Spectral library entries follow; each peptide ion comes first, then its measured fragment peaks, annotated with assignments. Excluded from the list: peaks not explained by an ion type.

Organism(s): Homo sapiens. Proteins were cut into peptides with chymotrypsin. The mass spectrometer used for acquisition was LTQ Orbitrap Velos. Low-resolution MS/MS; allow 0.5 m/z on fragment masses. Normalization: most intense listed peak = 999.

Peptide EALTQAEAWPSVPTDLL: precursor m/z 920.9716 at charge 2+
[558.34, 196] (y5),
[657.58, 37] (y6),
[743.39, 28] (b7),
[814.56, 235] (b8),
[841.60, 699] (y8),
[982.52, 156] (b9-H2O),
[1000.60, 999] (b9),
[1027.65, 563] (y9),
[1098.70, 62] (y10),
[1227.73, 39] (y11),
[1283.81, 436] (b12),
[1298.82, 31] (y12),
[1527.96, 28] (y14)
Probability correct: 0.99

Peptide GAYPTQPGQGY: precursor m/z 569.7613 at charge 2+
[292.31, 50] (b3),
[490.34, 62] (b5),
[521.25, 700] (y5),
[560.47, 888] (p-H2O^2),
[600.26, 41] (b6-H2O),
[618.33, 999] (b6),
[649.35, 98] (y6),
[847.53, 390] (y8),
[900.42, 42] (b9)
Probability correct: 0.99

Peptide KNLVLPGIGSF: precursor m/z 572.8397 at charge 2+
[310.18, 127] (y3),
[356.33, 140] (b3),
[437.33, 204] (b4-H2O),
[455.38, 821] (b4),
[480.41, 86] (y5),
[550.48, 496] (b5-H2O),
[559.34, 232] (y6-H2O),
[563.98, 923] (p-H2O^2),
[577.33, 474] (y6),
[578.44, 114] (y6 iso1),
[690.44, 999] (y7),
[691.46, 124] (y7 iso1),
[835.66, 392] (b8),
[836.67, 89] (b8 iso1),
[979.76, 158] (b10)
Probability correct: 0.99